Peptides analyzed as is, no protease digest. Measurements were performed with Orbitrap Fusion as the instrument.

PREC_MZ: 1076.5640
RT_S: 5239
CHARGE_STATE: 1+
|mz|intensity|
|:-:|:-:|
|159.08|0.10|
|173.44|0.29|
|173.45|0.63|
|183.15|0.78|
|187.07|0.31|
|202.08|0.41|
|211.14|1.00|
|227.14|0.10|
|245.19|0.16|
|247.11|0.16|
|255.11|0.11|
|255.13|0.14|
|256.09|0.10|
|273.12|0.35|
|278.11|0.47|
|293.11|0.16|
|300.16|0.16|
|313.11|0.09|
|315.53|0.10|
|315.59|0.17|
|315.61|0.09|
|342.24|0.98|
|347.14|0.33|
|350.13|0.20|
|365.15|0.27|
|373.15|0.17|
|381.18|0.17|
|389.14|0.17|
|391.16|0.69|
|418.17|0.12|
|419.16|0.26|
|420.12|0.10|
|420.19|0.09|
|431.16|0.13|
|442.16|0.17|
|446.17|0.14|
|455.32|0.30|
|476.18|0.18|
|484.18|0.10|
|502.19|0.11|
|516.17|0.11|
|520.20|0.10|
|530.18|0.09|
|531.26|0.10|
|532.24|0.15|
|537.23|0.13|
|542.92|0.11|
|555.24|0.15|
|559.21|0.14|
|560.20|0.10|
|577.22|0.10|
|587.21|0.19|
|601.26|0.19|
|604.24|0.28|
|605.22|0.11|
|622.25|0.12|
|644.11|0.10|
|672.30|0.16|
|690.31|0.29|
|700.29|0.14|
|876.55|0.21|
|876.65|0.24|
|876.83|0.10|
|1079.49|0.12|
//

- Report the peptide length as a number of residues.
  The peptide is 10 residues long.

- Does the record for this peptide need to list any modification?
  No modifications to list.

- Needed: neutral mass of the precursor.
  The calculation (m/z − 1.00728) × 1 returns 1075.557 Da.

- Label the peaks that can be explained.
  159.08 is a2 | 187.07 is b2 | 245.19 is y2 | 342.24 is y3 | 350.13 is b3 | 455.32 is y4 | 604.24 is b6-H2O | 605.22 is b6-NH3 | 622.25 is b6

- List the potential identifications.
  GEYNSALPLL
Posterior probability: 99%